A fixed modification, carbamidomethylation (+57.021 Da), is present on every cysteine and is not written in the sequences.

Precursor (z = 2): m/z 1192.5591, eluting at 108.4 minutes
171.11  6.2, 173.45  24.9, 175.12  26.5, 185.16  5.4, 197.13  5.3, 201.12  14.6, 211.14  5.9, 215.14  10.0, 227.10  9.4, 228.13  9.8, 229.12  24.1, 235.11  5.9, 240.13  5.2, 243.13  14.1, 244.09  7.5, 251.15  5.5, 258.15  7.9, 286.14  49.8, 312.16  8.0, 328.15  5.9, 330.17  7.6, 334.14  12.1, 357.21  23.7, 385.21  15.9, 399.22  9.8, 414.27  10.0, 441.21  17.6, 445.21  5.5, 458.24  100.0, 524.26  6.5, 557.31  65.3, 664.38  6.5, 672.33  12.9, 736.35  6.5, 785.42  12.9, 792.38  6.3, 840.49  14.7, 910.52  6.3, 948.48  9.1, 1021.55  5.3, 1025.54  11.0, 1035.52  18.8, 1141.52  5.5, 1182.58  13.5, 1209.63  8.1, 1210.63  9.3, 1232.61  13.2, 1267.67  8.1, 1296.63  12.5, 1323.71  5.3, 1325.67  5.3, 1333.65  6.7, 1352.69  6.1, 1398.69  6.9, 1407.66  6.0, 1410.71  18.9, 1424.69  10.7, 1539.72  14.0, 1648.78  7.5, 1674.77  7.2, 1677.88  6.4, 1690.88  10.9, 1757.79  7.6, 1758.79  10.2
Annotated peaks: 175.12 is y(1) +R, 458.24 is y(4) +PGE, 557.31 is y(5) +V, 672.33 is y(6) +D, 785.42 is y(7) +L, 948.48 is y(8) +Y, 1035.52 is y(9) +S, 1182.58 is y(10) +F, 1296.63 is y(11) +N, 1424.69 is y(12) +Q, 1539.72 is y(13) +D, 1757.79 is y(15) +SM, 229.12 is b(2) +VE, 286.14 is b(3) +G, 385.21 is b(4) +V, 441.21 is y(4)-NH3, 1407.66 is y(12)-NH3, 201.12 is a(2), 258.15 is a(3), 357.21 is a(4), 197.13 is int(VP), 215.14 is int(IE-CO), 235.11 is int(FS), 243.13 is int(IE), 244.09 is int(DQ), 312.16 is int(DVP), 330.17 is int(IES), 399.22 is int(EGVI), 1758.79 is y(15) isotope
Hits:
1) VEGVIESMDQNFSYLDVPGER - very high, 99%
Molecular formula: C103H158N26O37S; Monoisotopic mass: 2383.1002 Da; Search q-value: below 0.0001; Protein match: 4-hydroxy-3-methylbut-2-enyl diphosphate reductase (ispH, Q8RI52); Protein's organism: Fusobacterium nucleatum; Observed mass: 2383.104 Da; Stretches of unproven order: V1-E2, I5-E6, S7-M8, P18-E20

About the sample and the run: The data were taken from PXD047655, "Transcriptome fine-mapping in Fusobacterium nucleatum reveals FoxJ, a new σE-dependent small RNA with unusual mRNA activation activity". Sample from Fusobacterium nucleatum subsp. nucleatum ATCC 23726. Sample conditions: strain: ATCC 23726; material: cells; genome: NZ_CP028109.1. Enzymatic digestion was performed using trypsin. MS/MS on Orbitrap Fusion, fragmentation by HCD.